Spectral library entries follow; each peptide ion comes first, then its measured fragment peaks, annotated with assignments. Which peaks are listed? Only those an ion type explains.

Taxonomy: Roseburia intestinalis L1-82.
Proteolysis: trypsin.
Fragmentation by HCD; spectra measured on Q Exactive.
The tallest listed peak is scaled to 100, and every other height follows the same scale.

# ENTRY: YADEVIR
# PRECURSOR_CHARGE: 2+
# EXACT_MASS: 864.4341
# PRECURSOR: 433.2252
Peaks
72.081 | 3.8 (V immonium);
86.097 | 3.9 (L/I immonium);
136.076 | 100.0 (Y immonium);
158.092 | 1.2 (y1-NH3);
175.119 | 12.6 (y1);
187.071 | 1.4 (int AD);
207.113 | 32.9 (a2);
235.107 | 7.1 (b2);
245.077 | 2.8 (int DE);
271.176 | 4.3 (y2-NH3);
288.203 | 3.4 (y2);
316.113 | 1.5 (int ADE);
344.145 | 2.1 (int DEV);
350.134 | 1.8 (b3);
387.271 | 4.6 (y3);
498.305 | 1.4 (y4-H2O);
516.314 | 10.6 (y4);
614.315 | 1.1 (y5-NH3);
631.340 | 21.7 (y5);
702.377 | 15.9 (y6)
P(correct): 99%